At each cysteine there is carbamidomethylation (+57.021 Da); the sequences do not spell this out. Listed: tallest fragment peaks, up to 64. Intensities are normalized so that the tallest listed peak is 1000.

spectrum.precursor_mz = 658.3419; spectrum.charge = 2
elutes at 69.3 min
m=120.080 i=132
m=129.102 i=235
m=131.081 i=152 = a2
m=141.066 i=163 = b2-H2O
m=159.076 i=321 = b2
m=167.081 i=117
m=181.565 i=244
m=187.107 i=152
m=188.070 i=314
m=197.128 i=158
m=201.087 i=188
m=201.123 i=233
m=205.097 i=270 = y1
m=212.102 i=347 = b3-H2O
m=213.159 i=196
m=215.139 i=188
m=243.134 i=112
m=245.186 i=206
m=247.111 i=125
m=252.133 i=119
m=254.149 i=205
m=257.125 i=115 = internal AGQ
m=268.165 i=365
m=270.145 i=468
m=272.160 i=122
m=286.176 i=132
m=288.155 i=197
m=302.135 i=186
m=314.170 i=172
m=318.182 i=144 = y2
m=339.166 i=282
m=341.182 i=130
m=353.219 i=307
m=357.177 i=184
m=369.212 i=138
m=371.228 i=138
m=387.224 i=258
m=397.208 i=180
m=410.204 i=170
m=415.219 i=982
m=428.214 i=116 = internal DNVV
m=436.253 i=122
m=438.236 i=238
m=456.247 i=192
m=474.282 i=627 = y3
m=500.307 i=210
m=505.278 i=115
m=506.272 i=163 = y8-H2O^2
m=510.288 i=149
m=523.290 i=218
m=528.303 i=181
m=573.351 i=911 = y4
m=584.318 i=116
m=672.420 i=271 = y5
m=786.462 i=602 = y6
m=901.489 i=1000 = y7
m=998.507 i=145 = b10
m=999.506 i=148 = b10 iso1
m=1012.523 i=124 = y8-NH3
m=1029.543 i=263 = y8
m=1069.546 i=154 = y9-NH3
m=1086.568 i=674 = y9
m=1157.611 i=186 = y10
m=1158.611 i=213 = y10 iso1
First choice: ASAGQDNVVRIW (0.99)
Modified residues: none
Molecular formula: C57H90N18O18
Calculated monoisotopic mass: 1314.6680 Da
Mass error: +0.9 ppm
Matched intensity: 44%
Cleavages seen: 10 of 11
Source protein: WD repeat-containing protein 44 (WDR44, Q5JSH3)
Order not shown by the fragments: A1-S2

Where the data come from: Source organism: Homo sapiens. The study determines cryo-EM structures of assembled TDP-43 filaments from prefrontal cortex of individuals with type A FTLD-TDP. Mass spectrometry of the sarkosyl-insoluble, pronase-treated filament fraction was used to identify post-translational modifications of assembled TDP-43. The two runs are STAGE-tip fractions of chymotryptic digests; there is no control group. Protease: chymotrypsin. Tandem mass spectra were obtained on Orbitrap Eclipse by means of HCD fragmentation.